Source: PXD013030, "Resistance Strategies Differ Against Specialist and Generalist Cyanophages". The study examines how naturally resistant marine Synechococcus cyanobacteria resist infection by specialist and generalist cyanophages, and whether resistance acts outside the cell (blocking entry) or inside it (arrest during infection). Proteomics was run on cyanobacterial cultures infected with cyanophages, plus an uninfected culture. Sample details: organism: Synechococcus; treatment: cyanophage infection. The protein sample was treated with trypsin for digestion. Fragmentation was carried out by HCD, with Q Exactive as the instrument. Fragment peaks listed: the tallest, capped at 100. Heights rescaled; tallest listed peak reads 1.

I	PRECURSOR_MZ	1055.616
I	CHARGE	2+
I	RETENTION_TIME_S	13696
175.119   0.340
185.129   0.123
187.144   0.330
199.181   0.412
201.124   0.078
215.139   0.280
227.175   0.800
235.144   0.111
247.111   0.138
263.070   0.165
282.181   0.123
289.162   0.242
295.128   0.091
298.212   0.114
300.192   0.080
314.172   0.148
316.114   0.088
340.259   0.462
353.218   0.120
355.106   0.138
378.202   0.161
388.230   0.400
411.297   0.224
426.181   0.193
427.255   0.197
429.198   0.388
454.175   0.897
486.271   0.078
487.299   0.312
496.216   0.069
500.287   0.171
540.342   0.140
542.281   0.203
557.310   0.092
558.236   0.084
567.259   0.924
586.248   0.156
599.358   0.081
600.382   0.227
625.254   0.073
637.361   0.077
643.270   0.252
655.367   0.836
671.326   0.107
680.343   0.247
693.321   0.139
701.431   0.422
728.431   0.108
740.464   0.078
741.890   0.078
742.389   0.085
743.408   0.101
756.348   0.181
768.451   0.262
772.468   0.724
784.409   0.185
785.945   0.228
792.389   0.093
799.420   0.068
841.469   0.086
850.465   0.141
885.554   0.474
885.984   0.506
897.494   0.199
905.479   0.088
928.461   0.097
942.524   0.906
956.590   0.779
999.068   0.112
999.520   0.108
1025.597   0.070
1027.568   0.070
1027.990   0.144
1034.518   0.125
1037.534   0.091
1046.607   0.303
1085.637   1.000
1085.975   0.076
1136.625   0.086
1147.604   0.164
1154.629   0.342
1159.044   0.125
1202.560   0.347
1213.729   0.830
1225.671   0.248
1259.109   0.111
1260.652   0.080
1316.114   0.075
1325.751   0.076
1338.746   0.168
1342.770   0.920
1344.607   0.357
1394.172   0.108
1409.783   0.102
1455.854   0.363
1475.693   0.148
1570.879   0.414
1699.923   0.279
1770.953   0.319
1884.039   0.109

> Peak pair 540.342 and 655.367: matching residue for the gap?
Subtraction gives 115.025, which matches the residue mass of aspartate (D) (115.027).

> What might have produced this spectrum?
LIIAEDIEKEALATLVVNR (0.99)

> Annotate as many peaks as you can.
175.119 y1, 185.129 internal IA, 187.144 internal TL-CO, 199.181 a2, 215.139 internal TL, 227.175 b2, 289.162 y2, 298.212 internal IIA, 314.172 internal IAE, 316.114 internal AED, 340.259 b3, 388.230 y3, 411.297 b4, 427.255 internal IIAE, 429.198 internal IAED, 487.299 y4, 540.342 b5, 600.382 y5, 637.361 b6-H2O, 655.367 b6, 701.431 y6, 728.431 y13 2+, 768.451 b7, 772.468 y7, 785.945 y14 2+, 850.465 y15 2+, 885.554 y8, 885.984 y16 2+, 897.494 b8, 942.524 y17 2+, 956.590 y9, 999.068 y18 2+, 1025.597 b9, 1046.607 parent-H2O 2+, 1085.637 y10, 1136.625 b10-H2O, 1154.629 b10, 1213.729 y11, 1225.671 b11, 1325.751 y12-NH3, 1338.746 b12, 1342.770 y12, 1409.783 b13, 1455.854 y13, 1570.879 y14, 1699.923 y15, 1770.953 y16, 1884.039 y17

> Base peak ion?
What appears at m/z 1085.637 is y10, namely the last 10 residues (EALATLVVNR), charge 1+.

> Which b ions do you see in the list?
b2, b3, b4, b5, b6, b7, b8, b9, b10, b11, b12 and b13.